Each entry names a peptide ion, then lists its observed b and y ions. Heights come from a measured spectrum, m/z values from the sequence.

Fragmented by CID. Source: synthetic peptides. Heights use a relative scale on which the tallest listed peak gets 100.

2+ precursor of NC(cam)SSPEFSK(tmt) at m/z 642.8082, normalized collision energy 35
275.081   24.0 b2+ / 362.113   5.0 b3+ / 376.276   14.0 y1+ / 418.739   3.0 y5++
449.145   12.0 b4+ / 462.255   3.0 y6++ / 463.308   21.0 y2+ / 505.771   1.0 y7++
585.787   4.0 y8++ / 610.376   19.0 y3+ / 675.240   3.0 b6+ / 739.419   3.0 y4+
822.309   5.0 b7+ / 836.472   100.0 y5+ / 909.341   4.0 b8+ / 923.504   21.0 y6+
1010.536   25.0 y7+

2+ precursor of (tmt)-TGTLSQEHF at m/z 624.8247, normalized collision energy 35
303.145   17.0 y2+ / 331.218   2.0 b1+ / 432.188   3.0 y3+ / 489.287   7.0 b3+
542.285   99.0 b8++ / 560.246   1.0 y4+ / 602.371   22.0 b4+ / 647.278   4.0 y5+
689.403   12.0 b5+ / 760.362   1.0 y6+ / 817.462   25.0 b6+ / 918.432   8.0 y8+
946.504   100.0 b7+

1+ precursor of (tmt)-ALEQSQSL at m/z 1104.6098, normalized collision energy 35
414.291   18.0 b2+ / 543.334   55.0 b3+ / 671.393   62.0 b4+ / 758.425   46.0 b5+
804.410   2.0 y7+ / 886.483   100.0 b6+ / 973.515   87.0 b7+

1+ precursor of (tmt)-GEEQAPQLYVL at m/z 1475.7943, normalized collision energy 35
416.234   2.0 b2+ / 545.277   11.0 b3+ / 673.335   34.0 b4+ / 732.429   5.0 y6+
744.373   69.0 b5+ / 841.425   2.0 b6+ / 969.484   27.0 b7+ / 1082.568   51.0 b8+
1245.631   84.0 b9+ / 1344.700   100.0 b10+

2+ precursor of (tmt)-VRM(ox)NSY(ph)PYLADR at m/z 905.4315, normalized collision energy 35
290.146   4.0 y2+ / 329.239   6.0 b1+ / 361.183   9.0 y3+ / 474.267   5.0 y4+
485.340   17.0 b2+ / 489.210   4.0 y7++ / 538.744   2.0 b6++ / 632.375   7.0 b3+
637.330   4.0 y5+ / 668.802   4.0 b8++ / 725.344   4.0 b9++ / 734.383   47.0 y6+
741.316   19.0 y11++ / 746.418   43.0 b4+ / 760.862   5.0 b10++ / 818.376   19.0 b11++
833.450   100.0 b5+ / 977.413   6.0 y7+ / 1064.445   20.0 y8+ / 1076.480   20.0 b6+
1173.532   3.0 b7+ / 1178.488   17.0 y9+ / 1325.523   14.0 y10+ / 1336.596   3.0 b8+
1449.680   11.0 b9+ / 1481.624   3.0 y11+ / 1520.717   8.0 b10+ / 1635.744   86.0 b11+

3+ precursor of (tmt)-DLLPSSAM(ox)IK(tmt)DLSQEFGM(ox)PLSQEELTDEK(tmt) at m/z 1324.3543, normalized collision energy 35
458.281   16.7 b2+ / 505.318   33.3 y2+ / 571.365   50.0 b3+ / 620.345   8.3 y3+
721.393   16.7 y4+ / 823.465   25.0 b11++ / 834.477   16.7 y5+ / 842.482   8.3 b6+
880.007   16.7 b12++ / 923.523   16.7 b13++ / 963.520   16.7 y6+ / 987.553   16.7 b14++
1052.074   16.7 b15++ / 1060.555   16.7 b8+ / 1063.512   8.3 y16++ / 1092.562   16.7 y7+
1107.028   16.7 y17++ / 1125.608   41.7 b16++ / 1154.119   33.3 b17++ / 1163.570   25.0 y18++
1173.639   16.7 b9+ / 1220.621   16.7 y8+ / 1227.637   50.0 b18++ / 1276.163   58.3 b19++
1307.653   41.7 y9+ / 1376.221   16.7 b21++ / 1399.712   16.7 y20++ / 1440.250   16.7 b22++
1456.254   16.7 y21++ / 1504.772   16.7 b23++ / 1517.790   91.7 y11+ / 1569.293   8.3 b24++
1625.835   16.7 b25++ / 1700.849   100.0 y26++ / 1721.847   16.7 y13+ / 1733.872   66.7 b27++
1759.008   8.3 b12+ / 1798.394   25.0 b28++ / 1868.915   8.3 y14+

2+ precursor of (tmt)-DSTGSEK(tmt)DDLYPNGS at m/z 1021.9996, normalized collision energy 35
345.197   5.0 b1+ / 374.167   6.0 y4+ / 432.229   1.0 b2+ / 533.277   2.0 b3+
537.230   3.0 y5+ / 582.319   1.0 b7++ / 590.298   2.0 b4+ / 639.833   27.0 b8++
650.314   1.0 y6+ / 677.330   1.0 b5+ / 697.346   68.0 b9++ / 753.888   29.0 b10++
806.373   5.0 b6+ / 835.420   100.0 b11++ / 883.946   4.0 b12++ / 940.968   18.0 b13++
969.478   12.0 b14++ / 1163.631   2.0 b7+ / 1237.626   4.0 y9+ / 1278.658   10.0 b8+
1393.685   11.0 b9+ / 1506.769   6.0 b10+ / 1510.722   2.0 y12+ / 1669.832   16.0 b11+
1698.802   4.0 y14+

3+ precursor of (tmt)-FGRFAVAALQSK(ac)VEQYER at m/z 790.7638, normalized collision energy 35
295.684   5.0 b3++ / 304.162   4.0 y2+ / 362.667   1.0 y5++ / 369.218   3.0 b4++
377.239   16.0 b1+ / 404.737   3.0 b5++ / 434.260   3.0 b2+ / 454.271   11.0 b6++
467.225   9.0 y3+ / 489.790   30.0 b7++ / 525.308   52.0 b8++ / 540.770   13.0 y8++
581.850   48.0 b9++ / 590.361   15.0 b3+ / 595.283   43.0 y4+ / 604.799   10.0 y9++
645.880   100.0 b10++ / 661.341   13.0 y10++ / 689.396   46.0 b11++ / 696.859   12.0 y11++
724.326   47.0 y5+ / 732.378   18.0 y12++ / 737.430   19.0 b4+ / 774.448   79.0 b12++
781.912   44.0 y13++ / 808.467   9.0 b5+ / 817.431   7.0 y14++ / 823.394   35.0 y6+
823.983   65.0 b13++ / 888.504   47.0 b14++ / 890.965   14.0 y15++ / 907.535   8.0 b6+
952.533   26.0 b15++ / 978.572   12.0 b7+ / 993.500   26.0 y7+ / 997.526   14.0 y17++
1034.065   17.0 b16++ / 1049.609   18.0 b8+ / 1080.532   59.0 y8+ / 1098.586   61.0 b17++
1162.693   16.0 b9+ / 1208.591   20.0 y9+ / 1290.752   7.0 b10+ / 1321.675   10.0 y10+
1377.784   5.0 b11+ / 1392.712   3.0 y11+ / 1463.749   3.0 y12+ / 1547.890   2.0 b12+

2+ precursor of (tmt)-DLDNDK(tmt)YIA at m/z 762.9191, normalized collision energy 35
345.197   11.0 b1+ / 458.281   4.0 b2+ / 476.769   1.0 y6++ / 534.282   1.0 y7++
573.308   35.0 b3+ / 580.322   8.0 b6++ / 590.824   2.0 y8++ / 661.853   70.0 b7++
687.351   8.0 b4+ / 718.395   100.0 b8++ / 723.460   52.0 y4+ / 802.378   50.0 b5+
838.487   3.0 y5+ / 952.530   26.0 y6+ / 1067.557   13.0 y7+ / 1180.641   8.0 y8+

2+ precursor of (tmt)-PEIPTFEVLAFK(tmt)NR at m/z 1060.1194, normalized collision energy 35
456.266   43.0 b2+ / 569.350   33.0 b3+ / 646.420   2.0 y3+ / 666.402   1.0 b4+
767.450   2.0 b5+ / 775.948   4.0 y11++ / 793.488   5.0 y4+ / 832.490   7.0 y12++
864.525   7.0 y5+ / 897.012   1.0 y13++ / 914.518   3.0 b6+ / 916.042   3.0 b12++
973.064   5.0 b13++ / 977.609   5.0 y6+ / 1043.561   7.0 b7+ / 1076.678   8.0 y7+
1142.630   4.0 b8+ / 1205.720   6.0 y8+ / 1255.714   6.0 b9+ / 1326.751   5.0 b10+
1352.789   4.0 y9+ / 1453.836   4.0 y10+ / 1473.819   2.0 b11+ / 1550.889   100.0 y11+
1663.973   15.0 y12+ / 1793.016   1.0 y13+ / 1945.120   5.0 b13+

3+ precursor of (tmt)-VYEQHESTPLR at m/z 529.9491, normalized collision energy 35
175.119   12.1 y1+ / 287.171   1.0 y5++ / 288.203   2.0 y2+ / 329.239   3.0 b1+
351.693   7.1 y6++ / 385.256   14.1 y3+ / 420.222   32.3 y7++ / 443.735   40.4 b5++
484.251   9.1 y8++ / 486.303   15.1 y4+ / 492.302   8.1 b2+ / 508.256   100.0 b6++
548.773   2.0 y9++ / 551.772   11.1 b7++ / 573.336   62.6 y5+ / 602.296   6.1 b8++
621.345   49.5 b3+ / 630.304   4.0 y10++ / 650.822   4.0 b9++ / 702.378   48.5 y6+
707.364   28.3 b10++ / 749.403   45.5 b4+ / 839.437   6.1 y7+ / 886.462   4.0 b5+

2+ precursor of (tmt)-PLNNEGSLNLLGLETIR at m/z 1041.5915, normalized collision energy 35
389.251   13.0 y3+ / 440.307   23.0 b2+ / 457.787   12.0 y8++ / 518.293   15.0 y4+
554.350   22.0 b3+ / 571.351   9.0 y10++ / 614.867   11.0 y11++ / 631.377   22.0 y5+
643.377   8.0 y12++ / 668.393   38.0 b4+ / 688.399   41.0 y6+ / 764.920   12.0 y14++
797.435   84.0 b5+ / 801.483   16.0 y7+ / 854.457   38.0 b6+ / 878.484   64.0 y16++
914.567   32.0 y8+ / 941.489   40.0 b7+ / 1028.610   33.0 y9+ / 1054.573   10.0 b8+
1141.694   15.0 y10+ / 1168.616   37.0 b9+ / 1228.726   19.0 y11+ / 1281.700   27.0 b10+
1285.747   100.0 y12+ / 1394.784   51.0 b11+ / 1414.790   19.0 y13+ / 1451.806   20.0 b12+
1528.833   32.0 y14+ / 1564.890   8.0 b13+ / 1642.876   25.0 y15+ / 1693.932   13.0 b14+
1794.980   6.0 b15+ / 1908.064   19.0 b16+

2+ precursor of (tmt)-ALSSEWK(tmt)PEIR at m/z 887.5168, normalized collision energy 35
288.203   57.0 y2+ / 301.207   33.0 b1+ / 414.291   35.0 b2+ / 417.246   2.0 y3+
501.323   25.0 b3+ / 514.298   65.0 y4+ / 529.321   13.0 y6++ / 588.355   15.0 b4+
593.843   2.0 y7++ / 630.871   48.0 b7++ / 637.359   7.0 y8++ / 679.398   4.0 b8++
680.875   7.0 y9++ / 717.398   87.0 b5+ / 737.417   10.0 y10++ / 743.919   61.0 b9++
800.461   39.0 b10++ / 871.556   35.0 y5+ / 903.477   18.0 b6+ / 1057.636   100.0 y6+
1186.678   21.0 y7+ / 1260.735   91.0 b7+ / 1273.710   31.0 y8+ / 1357.788   3.0 b8+
1360.742   56.0 y9+ / 1473.826   33.0 y10+ / 1486.831   77.0 b9+ / 1599.915   26.0 b10+